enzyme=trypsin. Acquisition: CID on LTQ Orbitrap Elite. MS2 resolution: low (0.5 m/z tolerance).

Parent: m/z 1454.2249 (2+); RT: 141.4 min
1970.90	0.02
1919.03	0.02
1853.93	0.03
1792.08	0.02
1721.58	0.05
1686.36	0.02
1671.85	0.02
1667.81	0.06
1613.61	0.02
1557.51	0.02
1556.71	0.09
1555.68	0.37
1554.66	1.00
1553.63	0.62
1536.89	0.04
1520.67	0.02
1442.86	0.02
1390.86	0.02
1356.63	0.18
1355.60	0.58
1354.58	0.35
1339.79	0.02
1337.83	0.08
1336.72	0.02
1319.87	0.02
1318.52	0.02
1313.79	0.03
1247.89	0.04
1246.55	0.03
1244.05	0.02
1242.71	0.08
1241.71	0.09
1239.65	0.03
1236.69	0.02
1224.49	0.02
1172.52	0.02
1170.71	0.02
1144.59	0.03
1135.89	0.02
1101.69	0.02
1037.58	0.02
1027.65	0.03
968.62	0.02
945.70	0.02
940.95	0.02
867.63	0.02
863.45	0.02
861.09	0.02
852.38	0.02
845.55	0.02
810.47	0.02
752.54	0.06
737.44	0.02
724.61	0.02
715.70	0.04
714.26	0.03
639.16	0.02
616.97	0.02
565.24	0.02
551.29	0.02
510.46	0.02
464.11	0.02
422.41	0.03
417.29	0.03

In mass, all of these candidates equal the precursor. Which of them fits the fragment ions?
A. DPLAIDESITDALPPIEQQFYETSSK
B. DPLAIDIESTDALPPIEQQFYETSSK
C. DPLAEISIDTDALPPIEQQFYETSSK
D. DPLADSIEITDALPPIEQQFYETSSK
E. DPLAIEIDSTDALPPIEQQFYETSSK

E
Counting the matched b and y ions gives 11 for A, 12 for B, 11 for C, 10 for D and 14 for E.

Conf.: 99%
Ions assigned: 422.41 -> y4; 551.29 -> y5; 714.26 -> y6; 724.61 -> a7; 752.54 -> b7; 1027.65 -> a10; 1037.58 -> b10-H2O; 1170.71 -> b11; 1241.71 -> b12; 1242.71 -> b12 13C; 1246.55 -> y10; 1337.83 -> b24²⁺ or b13-NH3; 1354.58 -> b13; 1536.89 -> y13-NH3; 1553.63 -> y13; 1919.03 -> b18